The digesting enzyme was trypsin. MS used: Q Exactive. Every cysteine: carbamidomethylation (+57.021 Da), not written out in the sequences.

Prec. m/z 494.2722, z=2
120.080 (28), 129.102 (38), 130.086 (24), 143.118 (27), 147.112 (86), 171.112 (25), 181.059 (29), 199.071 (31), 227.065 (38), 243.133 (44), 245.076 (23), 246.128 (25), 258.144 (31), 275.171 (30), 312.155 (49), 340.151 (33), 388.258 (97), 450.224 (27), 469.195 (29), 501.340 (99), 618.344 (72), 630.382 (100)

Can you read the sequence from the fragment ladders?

Precursor m/z = 494.2722, charge = 2+, neutral mass = 986.530 Da.

The y-ion series, read from the C-terminus, with a start of 19.018 (water plus a proton):
y1 147.112: +128.094 = K
y2 275.171: +128.059 = Q
y3 388.258: +113.087 = L/I
y4 501.340: +113.082 = L/I
y5 630.382: +129.042 = E
From the final y ion to the full peptide (MH+): 357.16 = residues left unassigned

That gives [357.16 Da]ELLQK; these steps do not settle the rest. L = Leu or Ile.

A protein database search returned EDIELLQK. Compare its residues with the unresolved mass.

EDI weighs 357.154, for the gap of 357.16.
Its calculated mass is 986.528 Da, and the precursor gives 986.530.

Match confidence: 99%
What each peak is: 147.112: y1 +K; 275.171: y2 +Q; 388.258: y3 +L; 501.340: y4 +L; 630.382: y5 +E; 245.076: b2 +ED; 129.102: y1-H2O; 130.086: y1-NH3; 258.144: y2-NH3; 227.065: b2-H2O; 340.151: b3-H2O; 469.195: b4-H2O; 243.133: int(IE)